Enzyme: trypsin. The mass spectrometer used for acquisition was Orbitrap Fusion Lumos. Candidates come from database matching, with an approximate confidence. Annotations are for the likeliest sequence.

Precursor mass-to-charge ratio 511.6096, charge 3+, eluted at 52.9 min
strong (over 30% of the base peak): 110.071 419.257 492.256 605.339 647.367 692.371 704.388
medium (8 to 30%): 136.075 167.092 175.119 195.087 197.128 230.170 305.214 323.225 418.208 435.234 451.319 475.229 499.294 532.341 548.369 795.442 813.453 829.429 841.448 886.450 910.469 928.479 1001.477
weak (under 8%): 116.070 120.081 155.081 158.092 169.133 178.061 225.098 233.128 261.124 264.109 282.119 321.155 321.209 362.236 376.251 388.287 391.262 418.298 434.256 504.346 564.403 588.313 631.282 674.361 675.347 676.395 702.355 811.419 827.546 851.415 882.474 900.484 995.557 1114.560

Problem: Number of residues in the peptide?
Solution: 11 residues long.

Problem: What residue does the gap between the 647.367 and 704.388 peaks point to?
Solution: For a gap of 57.021, the match is glycine (G), with residue mass 57.021.

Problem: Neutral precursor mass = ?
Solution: Subtract 1.00728 from the m/z and multiply the result by 3: 1531.807 Da.

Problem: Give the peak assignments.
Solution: y_1 at 175.119, y_3 at 435.234, y_4 at 492.256, y_5 at 605.339, y_6 at 692.371, y_7 at 829.429, y_8 at 886.450, y_9 at 1001.477, y_10 at 1114.560, b_1 at 419.257, b_2 at 532.341, b_3 at 647.367, b_4 at 704.388, b_5 at 841.448, b_6 at 928.479, y_1-NH3 at 158.092, y_2-NH3 at 321.155, y_3-NH3 at 418.208, y_4-NH3 at 475.229, y_5-NH3 at 588.313, y_6-H2O at 674.361, y_6-NH3 at 675.347, y_7-H2O at 811.419, b_6-H2O at 910.469, a_1 at 391.262, a_2 at 504.346, a_4 at 676.395, a_5 at 813.453, a_6 at 900.484, internal GP at 155.081, internal GH-CO at 167.092, internal GH at 195.087, internal HS at 225.098, internal PY-CO at 233.128, internal PY at 261.124, internal GHS-H2O at 264.109, internal GHS at 282.119, immonium H at 110.071, immonium Y at 136.075, whole tag at 305.214

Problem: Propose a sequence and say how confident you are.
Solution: (+304.21)-NLN(+0.98)GHSIGPYR (secure, 99%)